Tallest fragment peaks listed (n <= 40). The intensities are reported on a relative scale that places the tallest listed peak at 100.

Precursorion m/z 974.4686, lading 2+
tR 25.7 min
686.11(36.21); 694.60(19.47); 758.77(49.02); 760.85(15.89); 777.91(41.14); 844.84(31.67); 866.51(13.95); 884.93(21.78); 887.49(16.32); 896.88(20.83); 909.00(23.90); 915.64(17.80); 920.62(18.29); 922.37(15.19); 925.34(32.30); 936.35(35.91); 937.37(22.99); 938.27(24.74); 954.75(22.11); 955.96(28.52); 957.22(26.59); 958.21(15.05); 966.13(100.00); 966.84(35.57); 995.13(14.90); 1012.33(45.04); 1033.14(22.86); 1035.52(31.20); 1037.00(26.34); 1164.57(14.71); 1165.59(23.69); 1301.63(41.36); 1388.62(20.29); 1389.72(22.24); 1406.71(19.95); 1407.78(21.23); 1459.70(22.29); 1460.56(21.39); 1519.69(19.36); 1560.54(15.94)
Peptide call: C(+57.02)GTGLASHEVAQGYQEIK
Match probability: 90%
PTMs: carbamidomethylation on C1
Chemical formula: C82H130N24O29S
Calculated mass: 1946.9156 Da
Backbone bonds with an ion: 7 of 17
From protein: Isoleucine--tRNA ligase (ileS, A0AAC9W1N0)
Protein positions: 186-203
Protein's organism: Eubacterium limosum
Neutral mass: 1946.923 Da
Ions assigned:
- 936.35: y8+
- 1035.52: y9+
- 1164.57: y10+
- 1301.63: y11+
- 1388.62: y12+
- 1459.70: y13+
- 1012.33: b10+
- 844.84: b16++
- 937.37: y8+ 13C
- 1460.56: y13+ 13C

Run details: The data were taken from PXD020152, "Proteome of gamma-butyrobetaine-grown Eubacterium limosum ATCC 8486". This one is from Eubacterium limosum. The sample: strain: ATCC 8486; genome: CP019962.1; material: cells; treatment: gamma-butyrobetaine as growth substrate; dose: 50 mM; medium: defined anaerobic low salt medium. Proteolytic enzyme: trypsin. MS instrument: Orbitrap Fusion. Fragment m/z values are accurate only to about 0.5.